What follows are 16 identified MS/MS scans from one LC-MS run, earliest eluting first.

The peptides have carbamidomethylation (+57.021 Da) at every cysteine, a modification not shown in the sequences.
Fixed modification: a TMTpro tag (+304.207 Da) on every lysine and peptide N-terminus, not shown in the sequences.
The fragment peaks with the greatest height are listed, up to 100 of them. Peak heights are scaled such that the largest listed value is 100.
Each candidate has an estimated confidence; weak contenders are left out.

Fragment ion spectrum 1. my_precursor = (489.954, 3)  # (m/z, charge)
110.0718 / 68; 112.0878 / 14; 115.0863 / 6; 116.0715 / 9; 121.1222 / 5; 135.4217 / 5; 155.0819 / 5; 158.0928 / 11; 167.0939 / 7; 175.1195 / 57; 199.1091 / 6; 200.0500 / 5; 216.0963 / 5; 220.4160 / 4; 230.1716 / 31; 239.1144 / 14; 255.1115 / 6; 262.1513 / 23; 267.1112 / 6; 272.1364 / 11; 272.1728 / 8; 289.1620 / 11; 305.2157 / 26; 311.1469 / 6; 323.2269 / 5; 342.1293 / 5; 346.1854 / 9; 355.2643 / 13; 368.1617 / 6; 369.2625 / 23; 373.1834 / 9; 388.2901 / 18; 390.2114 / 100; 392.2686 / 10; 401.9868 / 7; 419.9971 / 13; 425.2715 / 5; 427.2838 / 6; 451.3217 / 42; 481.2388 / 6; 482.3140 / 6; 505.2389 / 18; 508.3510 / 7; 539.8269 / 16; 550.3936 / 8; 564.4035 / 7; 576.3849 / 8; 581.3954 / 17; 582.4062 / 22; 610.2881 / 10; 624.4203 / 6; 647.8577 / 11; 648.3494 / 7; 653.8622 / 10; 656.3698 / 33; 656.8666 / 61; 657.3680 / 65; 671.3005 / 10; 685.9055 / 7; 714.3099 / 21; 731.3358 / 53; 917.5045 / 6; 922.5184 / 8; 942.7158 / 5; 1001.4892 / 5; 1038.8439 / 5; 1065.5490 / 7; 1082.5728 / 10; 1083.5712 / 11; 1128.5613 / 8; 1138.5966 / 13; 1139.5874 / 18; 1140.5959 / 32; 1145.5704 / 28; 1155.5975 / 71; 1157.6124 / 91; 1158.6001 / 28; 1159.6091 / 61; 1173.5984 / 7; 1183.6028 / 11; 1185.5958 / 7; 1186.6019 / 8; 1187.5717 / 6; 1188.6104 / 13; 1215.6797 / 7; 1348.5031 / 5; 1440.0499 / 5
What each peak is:
- immonium R-NH3, 112.0878
- y1-NH3, 158.0928
- y1, 175.1195
- y2-NH3, 272.1364
- y2, 289.1620
- whole tag, 305.2157
- internal PED, 342.1293
- b1++, 369.2625
- y3-NH3, 373.1834
- y3, 390.2114
- b3++, 482.3140
- y4, 505.2389
- b4++, 539.8269
- y6-NH3, 714.3099
- y6, 731.3358
Peptide: KPEDTNR
Assignment confidence: very high
Other contenders: none
Molecular formula: C50[13C]14H108N14[15N]4O20
Order taken from the database: P2-E3

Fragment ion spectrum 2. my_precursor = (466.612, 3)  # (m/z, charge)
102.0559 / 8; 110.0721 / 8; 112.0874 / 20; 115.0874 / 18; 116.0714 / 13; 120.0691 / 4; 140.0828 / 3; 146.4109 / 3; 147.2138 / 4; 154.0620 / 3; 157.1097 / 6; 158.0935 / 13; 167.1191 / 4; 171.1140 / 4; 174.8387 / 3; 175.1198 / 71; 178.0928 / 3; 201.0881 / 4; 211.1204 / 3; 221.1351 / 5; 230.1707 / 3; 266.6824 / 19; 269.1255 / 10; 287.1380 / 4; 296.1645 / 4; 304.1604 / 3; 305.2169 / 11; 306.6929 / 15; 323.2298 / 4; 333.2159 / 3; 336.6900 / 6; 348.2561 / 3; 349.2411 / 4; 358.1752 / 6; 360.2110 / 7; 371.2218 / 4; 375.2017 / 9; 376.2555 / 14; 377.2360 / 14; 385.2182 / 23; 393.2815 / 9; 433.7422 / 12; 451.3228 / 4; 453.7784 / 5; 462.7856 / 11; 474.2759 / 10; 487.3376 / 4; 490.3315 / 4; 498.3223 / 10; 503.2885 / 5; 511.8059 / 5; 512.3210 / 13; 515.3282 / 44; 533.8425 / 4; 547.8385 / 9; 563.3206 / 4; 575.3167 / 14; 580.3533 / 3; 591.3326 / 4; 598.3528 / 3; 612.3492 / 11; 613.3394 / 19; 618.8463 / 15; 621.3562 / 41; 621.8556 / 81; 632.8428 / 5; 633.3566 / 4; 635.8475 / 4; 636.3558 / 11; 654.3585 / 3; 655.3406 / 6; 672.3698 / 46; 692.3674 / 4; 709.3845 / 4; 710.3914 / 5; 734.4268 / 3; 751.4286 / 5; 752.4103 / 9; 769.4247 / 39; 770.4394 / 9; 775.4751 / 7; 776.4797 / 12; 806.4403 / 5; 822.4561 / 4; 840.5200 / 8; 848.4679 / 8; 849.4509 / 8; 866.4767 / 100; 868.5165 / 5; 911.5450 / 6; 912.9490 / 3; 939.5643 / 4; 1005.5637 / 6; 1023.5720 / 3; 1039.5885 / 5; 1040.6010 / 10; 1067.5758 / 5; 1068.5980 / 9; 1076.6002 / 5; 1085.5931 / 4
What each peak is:
- immonium E, 102.0559
- immonium R-NH3, 112.0874
- y1-H2O, 157.1097
- y1-NH3, 158.0935
- internal VA, 171.1140
- y1, 175.1198
- internal AE, 201.0881
- b2++, 266.6824
- y2-NH3, 287.1380
- internal PPT, 296.1645
- y2, 304.1604
- whole tag, 305.2169
- b3-NH3++, 306.6929
- y6++, 336.6900
- a1, 348.2561
- y3-NH3, 358.1752
- y3, 375.2017
- b1, 376.2555
- y7++, 385.2182
- y8++, 433.7422
- b6-H2O++, 453.7784
- b6++, 462.7856
- y4, 474.2759
- y9-NH3++, 503.2885
- b7++, 512.3210
- b2-NH3, 515.3282
- b8++, 547.8385
- internal PPPTVA, 563.3206
- y5, 575.3167
- y6-H2O, 654.3585
- y6-NH3, 655.3406
- y6, 672.3698
- y7, 769.4247
- y8-H2O, 848.4679
- y8-NH3, 849.4509
- y8, 866.4767
- y9-NH3, 1005.5637
Peptide: ARPPPTVAER
Assignment confidence: very high
Other contenders: none
Molecular formula: C55[13C]7H105N17[15N]2O17
Order taken from the database: none

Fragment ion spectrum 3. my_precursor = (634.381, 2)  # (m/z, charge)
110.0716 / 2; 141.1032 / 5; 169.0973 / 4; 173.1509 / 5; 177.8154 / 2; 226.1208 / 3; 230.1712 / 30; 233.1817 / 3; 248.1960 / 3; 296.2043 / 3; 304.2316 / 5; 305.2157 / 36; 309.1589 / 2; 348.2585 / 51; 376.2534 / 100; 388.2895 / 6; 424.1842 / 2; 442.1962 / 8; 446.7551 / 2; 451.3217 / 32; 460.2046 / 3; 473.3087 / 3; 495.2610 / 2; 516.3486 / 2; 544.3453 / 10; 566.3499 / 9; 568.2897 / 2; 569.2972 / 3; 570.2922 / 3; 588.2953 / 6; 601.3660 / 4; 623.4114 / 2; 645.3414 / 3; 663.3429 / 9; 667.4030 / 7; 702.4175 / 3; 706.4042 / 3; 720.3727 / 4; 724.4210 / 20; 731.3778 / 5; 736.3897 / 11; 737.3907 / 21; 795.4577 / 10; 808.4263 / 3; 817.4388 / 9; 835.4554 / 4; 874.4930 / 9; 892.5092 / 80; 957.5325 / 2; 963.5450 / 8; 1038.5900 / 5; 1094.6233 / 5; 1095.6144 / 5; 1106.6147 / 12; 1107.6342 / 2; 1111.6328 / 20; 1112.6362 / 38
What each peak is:
- internal PA-CO, 141.1032
- internal PA, 169.0973
- internal PAG, 226.1208
- whole tag, 305.2157
- a1, 348.2585
- b1, 376.2534
- internal PAGTD, 442.1962
- y6++, 446.7551
- y1, 451.3217
- b2, 473.3087
- a3, 516.3486
- b3, 544.3453
- y2, 566.3499
- b4, 601.3660
- y3, 667.4030
- b5, 702.4175
- y4-H2O, 706.4042
- y4, 724.4210
- y5, 795.4577
- b6, 817.4388
- y6-H2O, 874.4930
- y6, 892.5092
Peptide: APAGTDK
Assignment confidence: very high
Other contenders: none
Molecular formula: C43[13C]14H96N10[15N]4O17
Order taken from the database: none

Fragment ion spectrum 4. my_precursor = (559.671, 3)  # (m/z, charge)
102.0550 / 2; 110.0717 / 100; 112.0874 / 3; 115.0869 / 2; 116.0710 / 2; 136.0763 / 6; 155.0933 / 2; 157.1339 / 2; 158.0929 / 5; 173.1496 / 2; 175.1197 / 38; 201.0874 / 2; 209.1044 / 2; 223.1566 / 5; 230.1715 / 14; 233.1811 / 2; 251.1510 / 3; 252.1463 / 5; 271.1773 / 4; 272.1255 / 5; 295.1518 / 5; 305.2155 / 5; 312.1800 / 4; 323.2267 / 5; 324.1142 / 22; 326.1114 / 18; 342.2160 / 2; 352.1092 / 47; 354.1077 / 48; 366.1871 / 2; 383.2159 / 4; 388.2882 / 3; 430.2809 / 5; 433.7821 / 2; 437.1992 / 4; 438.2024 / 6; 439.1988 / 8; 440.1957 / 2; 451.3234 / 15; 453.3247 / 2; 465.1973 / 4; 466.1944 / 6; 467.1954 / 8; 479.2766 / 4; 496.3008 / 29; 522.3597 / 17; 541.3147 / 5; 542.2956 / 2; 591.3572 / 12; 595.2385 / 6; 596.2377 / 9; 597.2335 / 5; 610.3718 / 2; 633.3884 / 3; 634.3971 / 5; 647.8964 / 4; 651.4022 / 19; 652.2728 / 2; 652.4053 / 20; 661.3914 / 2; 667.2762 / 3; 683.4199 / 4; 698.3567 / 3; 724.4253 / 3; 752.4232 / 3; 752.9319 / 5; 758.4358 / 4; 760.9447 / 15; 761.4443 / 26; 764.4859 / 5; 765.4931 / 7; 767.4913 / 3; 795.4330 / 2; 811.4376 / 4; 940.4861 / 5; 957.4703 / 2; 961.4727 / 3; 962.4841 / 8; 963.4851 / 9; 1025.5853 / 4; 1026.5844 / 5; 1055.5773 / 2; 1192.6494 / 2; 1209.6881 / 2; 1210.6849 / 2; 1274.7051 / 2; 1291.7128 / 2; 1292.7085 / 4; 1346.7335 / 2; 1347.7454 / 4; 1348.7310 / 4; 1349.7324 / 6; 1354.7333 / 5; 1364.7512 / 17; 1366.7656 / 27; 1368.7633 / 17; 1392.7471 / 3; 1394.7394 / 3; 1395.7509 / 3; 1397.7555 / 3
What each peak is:
- immonium E, 102.0550
- immonium H, 110.0717
- immonium R-NH3, 112.0874
- y1-NH3, 158.0929
- y1, 175.1197
- y2-NH3, 295.1518
- whole tag, 305.2155
- y2, 312.1800
- y3-NH3, 366.1871
- y3, 383.2159
- b2++, 433.7821
- y4-NH3, 479.2766
- y4, 496.3008
- b5++, 591.3572
- b6++, 647.8964
- b7++, 683.4199
- y6, 698.3567
- y7, 811.4376
- y8, 940.4861
Peptide: KELSDIAHR
Assignment confidence: very high
Other contenders: none
Molecular formula: C61[13C]14H127N17[15N]4O21
Order taken from the database: S4-D5

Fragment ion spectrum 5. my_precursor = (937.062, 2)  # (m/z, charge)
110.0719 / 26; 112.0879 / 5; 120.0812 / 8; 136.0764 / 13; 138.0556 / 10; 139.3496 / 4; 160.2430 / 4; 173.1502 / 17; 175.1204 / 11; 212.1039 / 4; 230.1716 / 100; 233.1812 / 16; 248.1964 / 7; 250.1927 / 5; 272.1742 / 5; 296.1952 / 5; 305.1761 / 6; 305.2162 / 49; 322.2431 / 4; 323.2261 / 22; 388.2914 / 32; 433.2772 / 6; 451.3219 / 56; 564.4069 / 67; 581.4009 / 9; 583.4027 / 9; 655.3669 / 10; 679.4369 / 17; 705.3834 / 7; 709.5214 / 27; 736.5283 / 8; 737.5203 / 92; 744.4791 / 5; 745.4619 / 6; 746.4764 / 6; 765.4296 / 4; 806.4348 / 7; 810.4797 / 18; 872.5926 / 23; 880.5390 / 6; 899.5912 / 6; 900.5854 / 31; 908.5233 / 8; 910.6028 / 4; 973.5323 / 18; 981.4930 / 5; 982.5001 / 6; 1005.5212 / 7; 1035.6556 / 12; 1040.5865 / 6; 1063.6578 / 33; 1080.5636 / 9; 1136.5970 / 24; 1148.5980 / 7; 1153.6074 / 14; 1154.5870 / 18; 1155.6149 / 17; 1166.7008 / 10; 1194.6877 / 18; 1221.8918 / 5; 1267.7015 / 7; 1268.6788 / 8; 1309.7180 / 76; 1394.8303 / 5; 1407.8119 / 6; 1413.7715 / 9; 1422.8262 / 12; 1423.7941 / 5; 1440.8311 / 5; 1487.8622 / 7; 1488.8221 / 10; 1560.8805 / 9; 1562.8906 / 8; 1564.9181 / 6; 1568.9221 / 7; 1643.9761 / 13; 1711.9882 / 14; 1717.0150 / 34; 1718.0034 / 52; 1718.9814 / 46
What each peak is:
- immonium Y, 136.0764
- whole tag, 305.2162
- y1, 451.3219
- y2, 564.4069
- b5++, 655.3669
- y3, 679.4369
- a1, 709.5214
- b1, 737.5203
- y4, 810.4797
- a2, 872.5926
- b2, 900.5854
- y5, 973.5323
- a3, 1035.6556
- b3, 1063.6578
- y6, 1136.5970
- a4, 1166.7008
- b4, 1194.6877
- b5, 1309.7180
- b6, 1422.8262
Peptide: KYYMDLK
Assignment confidence: very high
Other contenders: none
Molecular formula: C69[13C]21H144N12[15N]6O21S
Order taken from the database: none

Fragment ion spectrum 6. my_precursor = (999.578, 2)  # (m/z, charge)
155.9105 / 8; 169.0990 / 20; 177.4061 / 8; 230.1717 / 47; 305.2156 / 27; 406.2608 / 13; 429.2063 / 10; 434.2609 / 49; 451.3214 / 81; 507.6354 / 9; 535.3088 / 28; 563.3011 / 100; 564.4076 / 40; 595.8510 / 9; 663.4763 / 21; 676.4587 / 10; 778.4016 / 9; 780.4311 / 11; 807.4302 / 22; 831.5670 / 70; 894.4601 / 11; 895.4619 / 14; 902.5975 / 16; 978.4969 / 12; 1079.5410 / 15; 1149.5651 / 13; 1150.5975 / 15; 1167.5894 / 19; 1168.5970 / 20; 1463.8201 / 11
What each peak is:
- internal AP, 169.0990
- whole tag, 305.2156
- a1, 406.2608
- b1, 434.2609
- y1, 451.3214
- a2, 535.3088
- b2, 563.3011
- y2, 564.4076
- y3, 663.4763
- b4, 807.4302
- y5, 831.5670
- b5, 894.4601
- y6, 902.5975
- b8-H2O, 1149.5651
- b8, 1167.5894
- b8 13C, 1168.5970
Peptide: EEPFSTTAPAVIK
Assignment confidence: very high
Other contenders: none
Molecular formula: C79[13C]14H150N16[15N]4O27
Order taken from the database: P3-F4, P9-A10

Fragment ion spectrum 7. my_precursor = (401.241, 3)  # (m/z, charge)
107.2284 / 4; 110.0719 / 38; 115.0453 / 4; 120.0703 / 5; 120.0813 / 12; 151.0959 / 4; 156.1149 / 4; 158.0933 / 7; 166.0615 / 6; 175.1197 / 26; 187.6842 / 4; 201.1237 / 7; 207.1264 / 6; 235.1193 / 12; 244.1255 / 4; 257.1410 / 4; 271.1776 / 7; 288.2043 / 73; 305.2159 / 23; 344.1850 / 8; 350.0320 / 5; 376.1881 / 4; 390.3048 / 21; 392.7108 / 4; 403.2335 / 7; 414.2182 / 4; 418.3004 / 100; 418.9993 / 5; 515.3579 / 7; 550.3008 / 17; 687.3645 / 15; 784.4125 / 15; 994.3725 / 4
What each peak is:
- immonium H, 110.0719
- immonium F, 120.0813
- y1-NH3, 158.0933
- y1, 175.1197
- internal PH-CO, 207.1264
- internal PH, 235.1193
- y2-NH3, 271.1776
- y2, 288.2043
- whole tag, 305.2159
- y5++, 344.1850
- internal FDL, 376.1881
- a1, 390.3048
- y6++, 392.7108
- y3, 403.2335
- b1, 418.3004
- b2, 515.3579
- y4, 550.3008
- y5, 687.3645
- y6, 784.4125
Peptide: LPHFDLR
Assignment confidence: very high
Other contenders: none
Molecular formula: C50[13C]7H89N13[15N]2O13
Order taken from the database: none

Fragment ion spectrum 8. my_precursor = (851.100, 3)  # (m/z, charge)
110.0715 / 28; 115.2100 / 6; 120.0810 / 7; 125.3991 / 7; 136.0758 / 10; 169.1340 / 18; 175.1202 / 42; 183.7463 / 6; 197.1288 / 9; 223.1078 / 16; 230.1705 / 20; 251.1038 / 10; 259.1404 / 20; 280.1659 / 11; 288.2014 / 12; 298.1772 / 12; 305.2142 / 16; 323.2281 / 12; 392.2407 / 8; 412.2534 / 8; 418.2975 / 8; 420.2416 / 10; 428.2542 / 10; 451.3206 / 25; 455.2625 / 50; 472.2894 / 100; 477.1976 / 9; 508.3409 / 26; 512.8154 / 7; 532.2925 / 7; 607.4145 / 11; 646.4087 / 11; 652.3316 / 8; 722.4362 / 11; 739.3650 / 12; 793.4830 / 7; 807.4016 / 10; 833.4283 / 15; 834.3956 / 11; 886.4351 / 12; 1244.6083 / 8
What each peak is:
- immonium F, 120.0810
- whole tag, 305.2142
- y1, 451.3206
- y2, 508.3409
- y3, 607.4145
- b3, 652.3316
- y4, 722.4362
- b4, 739.3650
- y5, 793.4830
- y13++, 833.4283
- b5, 886.4351
Peptide: MTDSFTEQADQVTADVGK
Assignment confidence: high
Other contenders: none
Molecular formula: C96[13C]14H177N23[15N]4O39S
Order taken from the database: M1-D3, T6-T13

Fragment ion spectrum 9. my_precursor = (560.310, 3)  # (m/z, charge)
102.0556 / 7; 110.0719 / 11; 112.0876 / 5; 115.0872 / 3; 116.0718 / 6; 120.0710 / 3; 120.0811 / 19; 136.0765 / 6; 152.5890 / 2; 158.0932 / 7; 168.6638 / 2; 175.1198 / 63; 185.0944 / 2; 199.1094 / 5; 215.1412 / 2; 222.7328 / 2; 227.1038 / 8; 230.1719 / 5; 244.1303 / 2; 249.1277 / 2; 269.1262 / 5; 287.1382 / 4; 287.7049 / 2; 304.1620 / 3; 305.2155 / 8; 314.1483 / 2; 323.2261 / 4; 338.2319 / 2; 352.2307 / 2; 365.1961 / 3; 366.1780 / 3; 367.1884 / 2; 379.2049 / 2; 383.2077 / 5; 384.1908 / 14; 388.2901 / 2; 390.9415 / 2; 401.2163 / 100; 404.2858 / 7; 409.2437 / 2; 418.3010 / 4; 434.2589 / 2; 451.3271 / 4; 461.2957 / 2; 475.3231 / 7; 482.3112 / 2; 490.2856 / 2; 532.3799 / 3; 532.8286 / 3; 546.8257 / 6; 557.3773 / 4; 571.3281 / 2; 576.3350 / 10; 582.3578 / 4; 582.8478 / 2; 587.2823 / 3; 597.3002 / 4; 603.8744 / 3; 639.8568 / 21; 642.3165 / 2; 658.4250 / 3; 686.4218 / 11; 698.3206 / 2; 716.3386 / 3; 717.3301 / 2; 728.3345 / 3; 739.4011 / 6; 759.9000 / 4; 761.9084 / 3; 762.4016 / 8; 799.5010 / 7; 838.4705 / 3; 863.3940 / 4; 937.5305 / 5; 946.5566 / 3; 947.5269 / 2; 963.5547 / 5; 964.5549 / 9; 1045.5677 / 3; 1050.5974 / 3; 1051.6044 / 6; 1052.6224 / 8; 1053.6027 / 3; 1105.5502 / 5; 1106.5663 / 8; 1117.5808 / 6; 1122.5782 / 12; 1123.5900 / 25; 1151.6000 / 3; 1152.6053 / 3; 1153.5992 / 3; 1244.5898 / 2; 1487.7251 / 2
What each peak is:
- immonium E, 102.0556
- immonium R-NH3, 112.0876
- immonium F, 120.0811
- y1-NH3, 158.0932
- y1, 175.1198
- internal PE-CO, 199.1094
- internal PE, 227.1038
- y2-NH3, 287.1382
- b2++, 287.7049
- y2, 304.1620
- whole tag, 305.2155
- b3++, 352.2307
- y3-H2O, 383.2077
- y3-NH3, 384.1908
- y3, 401.2163
- b1, 418.3010
- b6++, 546.8257
- b2-NH3, 557.3773
- y5, 587.2823
- b8++, 639.8568
- b3-NH3, 686.4218
- y6-H2O, 698.3206
- b4-NH3, 799.5010
- y7, 863.3940
- y10-NH3, 1244.5898
Peptide: LRELFEADPER
Assignment confidence: very high
Other contenders: none
Molecular formula: C68[13C]7H120N18[15N]2O23
Order taken from the database: F5-E6, A7-D8

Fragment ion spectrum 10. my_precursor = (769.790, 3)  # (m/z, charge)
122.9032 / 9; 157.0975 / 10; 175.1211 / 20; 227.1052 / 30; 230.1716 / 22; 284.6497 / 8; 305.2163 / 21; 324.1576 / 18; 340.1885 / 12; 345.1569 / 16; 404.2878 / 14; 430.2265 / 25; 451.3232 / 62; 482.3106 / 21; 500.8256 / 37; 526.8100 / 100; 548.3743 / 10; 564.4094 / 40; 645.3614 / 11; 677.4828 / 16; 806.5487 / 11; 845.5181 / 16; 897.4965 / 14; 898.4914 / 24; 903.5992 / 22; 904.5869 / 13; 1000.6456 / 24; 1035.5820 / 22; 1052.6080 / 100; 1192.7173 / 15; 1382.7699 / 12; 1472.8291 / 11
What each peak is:
- internal PE, 227.1052
- whole tag, 305.2163
- internal PPE, 324.1576
- internal PEL, 340.1885
- y1, 451.3232
- y6++, 500.8256
- b6++, 526.8100
- y2, 564.4094
- b9-H2O++, 645.3614
- y5, 903.5992
- y6, 1000.6456
- b6-NH3, 1035.5820
- b6, 1052.6080
Peptide: RYSLIDPASPPELLK
Assignment confidence: high
Other contenders: none
Molecular formula: C94[13C]14H177N21[15N]4O29
Order taken from the database: R1-D6, P7-S9, P11-L13

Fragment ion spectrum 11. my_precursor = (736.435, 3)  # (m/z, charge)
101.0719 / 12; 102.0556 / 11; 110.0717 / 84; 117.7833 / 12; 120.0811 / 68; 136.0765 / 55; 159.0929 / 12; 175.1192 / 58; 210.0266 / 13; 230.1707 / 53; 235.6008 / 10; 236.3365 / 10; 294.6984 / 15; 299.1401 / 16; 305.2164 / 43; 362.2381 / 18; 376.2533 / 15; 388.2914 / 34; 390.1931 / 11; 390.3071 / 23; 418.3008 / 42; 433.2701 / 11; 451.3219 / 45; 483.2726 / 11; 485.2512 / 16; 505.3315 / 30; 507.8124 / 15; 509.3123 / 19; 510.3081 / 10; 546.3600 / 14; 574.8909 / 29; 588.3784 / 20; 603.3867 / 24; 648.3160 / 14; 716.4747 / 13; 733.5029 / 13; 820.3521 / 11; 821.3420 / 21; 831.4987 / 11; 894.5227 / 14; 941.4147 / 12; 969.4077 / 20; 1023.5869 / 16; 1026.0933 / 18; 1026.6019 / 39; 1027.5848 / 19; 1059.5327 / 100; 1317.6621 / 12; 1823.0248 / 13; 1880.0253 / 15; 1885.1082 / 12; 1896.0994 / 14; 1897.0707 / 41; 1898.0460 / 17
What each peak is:
- immonium Q, 101.0719
- immonium F, 120.0811
- immonium Y, 136.0765
- y1, 175.1192
- whole tag, 305.2164
- a1, 390.3071
- b1, 418.3008
- y3, 485.2512
- b2, 546.3600
- b5++, 574.8909
- b3, 603.3867
- y4, 648.3160
- b4, 716.4747
- y8, 1059.5327
Peptide: LQGLKPNSLYYFR
Assignment confidence: very high
Other contenders: none
Molecular formula: C92[13C]14H165N21[15N]4O25
Order taken from the database: P6-L9, Y11-F12

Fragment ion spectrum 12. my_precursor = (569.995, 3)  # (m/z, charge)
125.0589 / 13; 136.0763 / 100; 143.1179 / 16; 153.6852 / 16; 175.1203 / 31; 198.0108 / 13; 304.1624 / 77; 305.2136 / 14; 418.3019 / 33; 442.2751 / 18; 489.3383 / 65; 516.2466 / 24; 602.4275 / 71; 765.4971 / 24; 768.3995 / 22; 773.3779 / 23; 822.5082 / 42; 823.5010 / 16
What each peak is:
- immonium Y, 136.0763
- y1, 175.1203
- y2, 304.1624
- b1, 418.3019
- b2, 489.3383
- y4, 516.2466
- b3, 602.4275
- b4, 765.4971
- y7, 773.3779
- b5, 822.5082
Peptide: LALYGLGSIPDER
Assignment confidence: very high
Other contenders: none
Molecular formula: C71[13C]7H127N17[15N]2O23
Order taken from the database: G7-I9, P10-D11

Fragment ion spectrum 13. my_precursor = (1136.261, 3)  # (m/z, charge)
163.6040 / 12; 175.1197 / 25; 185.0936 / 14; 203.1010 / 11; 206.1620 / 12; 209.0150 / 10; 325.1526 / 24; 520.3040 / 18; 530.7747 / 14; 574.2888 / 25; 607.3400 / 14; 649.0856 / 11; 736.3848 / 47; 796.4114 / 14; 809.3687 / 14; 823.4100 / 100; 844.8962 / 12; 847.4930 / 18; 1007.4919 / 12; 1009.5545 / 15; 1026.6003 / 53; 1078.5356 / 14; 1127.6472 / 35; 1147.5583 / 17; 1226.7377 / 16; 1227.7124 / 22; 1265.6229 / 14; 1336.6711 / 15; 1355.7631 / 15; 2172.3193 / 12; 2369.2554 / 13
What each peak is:
- y1, 175.1197
- internal SP, 185.0936
- b3, 520.3040
- b4, 607.3400
- b5, 736.3848
- b6, 823.4100
- b8, 1007.4919
- y9, 1026.6003
- b9, 1078.5356
- y10, 1127.6472
- b10-H2O, 1147.5583
Peptide: GSASESPSASVAEATTTDVQVTPTALLQLDR
Assignment confidence: high
Other contenders: none
Molecular formula: C137[13C]7H241N37[15N]2O55
Order taken from the database: G1-A3, P7-S8, S10-V21, P23-D30

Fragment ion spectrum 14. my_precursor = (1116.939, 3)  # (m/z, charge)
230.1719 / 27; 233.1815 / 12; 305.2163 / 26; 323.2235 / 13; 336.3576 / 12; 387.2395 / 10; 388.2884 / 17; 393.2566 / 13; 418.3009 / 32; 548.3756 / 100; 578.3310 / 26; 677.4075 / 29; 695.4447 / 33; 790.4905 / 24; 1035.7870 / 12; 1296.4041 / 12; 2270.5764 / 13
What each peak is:
- whole tag, 305.2163
- b1, 418.3009
- y2, 548.3756
- b2, 578.3310
- b3, 677.4075
- y3, 695.4447
- b4, 790.4905
Peptide: LCVIAECGELKEGDDWGIFPK
Assignment confidence: high
Other contenders: none
Molecular formula: C132[13C]21H241N29[15N]6O43S2
Order taken from the database: A5-I18, P20-K21

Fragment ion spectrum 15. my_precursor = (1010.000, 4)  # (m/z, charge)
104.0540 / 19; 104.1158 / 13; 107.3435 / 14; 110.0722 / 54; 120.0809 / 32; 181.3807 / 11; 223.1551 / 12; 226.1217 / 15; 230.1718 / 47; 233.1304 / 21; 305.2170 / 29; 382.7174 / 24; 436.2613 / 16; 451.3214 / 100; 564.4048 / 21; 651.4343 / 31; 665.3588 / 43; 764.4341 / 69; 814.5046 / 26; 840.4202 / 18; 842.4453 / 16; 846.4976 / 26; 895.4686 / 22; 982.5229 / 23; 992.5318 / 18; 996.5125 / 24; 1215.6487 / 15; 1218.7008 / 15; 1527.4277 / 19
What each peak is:
- immonium M, 104.0540
- immonium F, 120.0809
- whole tag, 305.2170
- y1, 451.3214
- y2, 564.4048
- y3, 651.4343
- b3, 665.3588
- b4, 764.4341
- y4, 814.5046
- b5, 895.4686
- b6, 996.5125
Peptide: SSWVMTCAYAPSGNFVACGGLDNICSIYSLK
Assignment confidence: high
Other contenders: none
Molecular formula: C165[13C]14H276N40[15N]4O53S4
Order taken from the database: S1-W3, C7-I27

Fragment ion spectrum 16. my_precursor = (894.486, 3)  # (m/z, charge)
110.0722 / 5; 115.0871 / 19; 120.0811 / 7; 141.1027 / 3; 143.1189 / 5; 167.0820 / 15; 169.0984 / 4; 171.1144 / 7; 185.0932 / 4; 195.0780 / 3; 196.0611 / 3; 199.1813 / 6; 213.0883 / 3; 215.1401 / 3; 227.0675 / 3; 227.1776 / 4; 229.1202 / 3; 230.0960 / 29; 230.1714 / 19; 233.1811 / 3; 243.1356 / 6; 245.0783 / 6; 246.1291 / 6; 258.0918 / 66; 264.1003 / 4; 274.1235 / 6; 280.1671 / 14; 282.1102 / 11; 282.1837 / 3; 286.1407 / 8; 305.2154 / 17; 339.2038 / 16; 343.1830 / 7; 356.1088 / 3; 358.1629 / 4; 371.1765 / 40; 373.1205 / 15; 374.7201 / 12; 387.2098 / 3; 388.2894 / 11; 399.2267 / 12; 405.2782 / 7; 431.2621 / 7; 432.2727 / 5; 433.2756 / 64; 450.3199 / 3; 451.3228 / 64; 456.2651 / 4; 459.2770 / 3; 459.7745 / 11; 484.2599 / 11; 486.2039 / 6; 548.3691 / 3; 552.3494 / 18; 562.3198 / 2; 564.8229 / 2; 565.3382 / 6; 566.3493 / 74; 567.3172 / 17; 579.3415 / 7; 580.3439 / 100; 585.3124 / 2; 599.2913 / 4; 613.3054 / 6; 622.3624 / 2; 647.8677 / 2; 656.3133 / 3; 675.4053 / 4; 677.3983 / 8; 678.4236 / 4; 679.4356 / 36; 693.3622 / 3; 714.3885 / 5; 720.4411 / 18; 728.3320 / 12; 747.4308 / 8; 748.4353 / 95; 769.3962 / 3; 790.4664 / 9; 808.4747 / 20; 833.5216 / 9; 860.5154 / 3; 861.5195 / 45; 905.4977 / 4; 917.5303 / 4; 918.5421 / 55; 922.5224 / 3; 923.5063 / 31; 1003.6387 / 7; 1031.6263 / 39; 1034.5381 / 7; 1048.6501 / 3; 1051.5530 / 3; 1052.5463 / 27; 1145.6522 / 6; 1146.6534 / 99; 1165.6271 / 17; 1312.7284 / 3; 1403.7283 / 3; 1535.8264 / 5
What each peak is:
- immonium F, 120.0811
- internal PA-CO, 141.1027
- internal LG-CO, 143.1189
- internal PA, 169.0984
- internal LG, 171.1144
- internal DP-CO, 185.0932
- internal LL-CO, 199.1813
- internal DP, 213.0883
- internal LE-CO, 215.1401
- internal ED-H2O, 227.0675
- internal LL, 227.1776
- internal LD, 229.1202
- internal PC-CO, 230.0960
- internal LE, 243.1356
- internal ED, 245.0783
- internal CL-CO, 246.1291
- internal PC, 258.0918
- internal CL, 274.1235
- internal PAL, 282.1837
- internal GLD, 286.1407
- whole tag, 305.2154
- internal PALG, 339.2038
- internal LED, 358.1629
- internal PCL, 371.1765
- internal DPC, 373.1205
- internal CLL, 387.2098
- internal LGLD, 399.2267
- a1, 405.2782
- b1, 433.2756
- y1, 451.3228
- internal PCLL, 484.2599
- internal LDPC, 486.2039
- a2, 552.3494
- y2, 566.3493
- internal PALGLD, 567.3172
- b2, 580.3439
- internal PCLLE, 613.3054
- b3, 677.3983
- y3, 679.4356
- a4, 720.4411
- internal PCLLED, 728.3320
- b4, 748.4353
- y4-H2O, 790.4664
- y4, 808.4747
- a5, 833.5216
- b5, 861.5195
- y5-H2O, 905.4977
- b6, 918.5421
- y5, 923.5063
- b7, 1031.6263
- y6-H2O, 1034.5381
- y16++, 1051.5530
- y6, 1052.5463
- b8, 1146.6534
- y7, 1165.6271
- b10, 1403.7283
Peptide: QFPALGLDPCLLEDELDK
Assignment confidence: very high
Other contenders: none
Molecular formula: C108[13C]14H195N23[15N]4O37S
Order taken from the database: P9-C10

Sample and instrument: The sample was obtained from Mus musculus. Proteins were subjected to digestion with trypsin. MS instrument: Orbitrap Fusion Lumos.